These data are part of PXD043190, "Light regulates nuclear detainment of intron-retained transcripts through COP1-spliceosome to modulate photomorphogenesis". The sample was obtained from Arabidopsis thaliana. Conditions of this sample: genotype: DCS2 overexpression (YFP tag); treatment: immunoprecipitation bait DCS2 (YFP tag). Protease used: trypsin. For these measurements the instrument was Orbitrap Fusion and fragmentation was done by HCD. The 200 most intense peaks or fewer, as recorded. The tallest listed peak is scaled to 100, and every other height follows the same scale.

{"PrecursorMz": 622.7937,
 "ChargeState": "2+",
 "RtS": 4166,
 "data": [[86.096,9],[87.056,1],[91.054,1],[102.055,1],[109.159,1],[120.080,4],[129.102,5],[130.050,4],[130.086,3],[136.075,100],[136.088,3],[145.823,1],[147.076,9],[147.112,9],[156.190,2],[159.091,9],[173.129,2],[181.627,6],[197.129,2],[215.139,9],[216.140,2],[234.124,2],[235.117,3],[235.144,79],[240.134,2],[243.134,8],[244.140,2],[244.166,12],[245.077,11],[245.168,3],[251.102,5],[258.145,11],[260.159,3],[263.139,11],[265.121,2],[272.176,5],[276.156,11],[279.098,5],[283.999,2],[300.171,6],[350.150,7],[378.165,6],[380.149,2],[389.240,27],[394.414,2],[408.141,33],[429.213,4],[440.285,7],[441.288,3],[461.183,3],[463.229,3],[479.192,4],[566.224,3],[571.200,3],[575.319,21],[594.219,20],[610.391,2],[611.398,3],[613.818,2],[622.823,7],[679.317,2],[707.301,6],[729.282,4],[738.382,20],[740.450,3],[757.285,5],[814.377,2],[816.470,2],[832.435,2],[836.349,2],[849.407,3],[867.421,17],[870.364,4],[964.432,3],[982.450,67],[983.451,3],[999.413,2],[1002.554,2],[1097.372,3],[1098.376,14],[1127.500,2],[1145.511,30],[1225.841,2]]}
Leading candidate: VYDEYWLEK
Confidence in the match: 99%
PTMs: none
Theoretical neutral mass: 1243.5761 Da
Precursor error: -2.6 ppm
Bonds covered: 8 of 8
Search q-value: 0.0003
Order not shown by the fragments: none
Assignments:
- 136.075: immonium Y
- 235.144: a2
- 982.450: y7
- 408.141: internal YDE
- 1145.511: y8
- 389.240: y3
- 575.319: y4
- 594.219: internal DEYW
- 738.382: y5
- 867.421: y6
- 258.145: y2-H2O
- 245.077: internal DE
- 263.139: b2
- 276.156: y2
- 159.091: immonium W
- 86.096: immonium L/I
- 147.112: y1
- 215.139: internal LE-CO
- 243.134: internal LE
- 350.150: internal YW
- 378.165: b3
- 300.171: internal WL
- 279.098: internal YD
- 272.176: internal WL-CO
- 129.102: y1-H2O
- 251.102: internal YD-CO
- 429.213: internal WLE
- 479.192: internal EYW
- 571.200: internal YDEY
- 130.086: y1-NH3
- 849.407: y6-H2O
- 461.183: internal EYW-H2O
- 964.432: y7-H2O
- 983.451: y7 M+1
- 244.140: internal LE M+1
- 1127.500: y8-H2O
- 216.140: internal LE-CO M+1
- 102.055: immonium E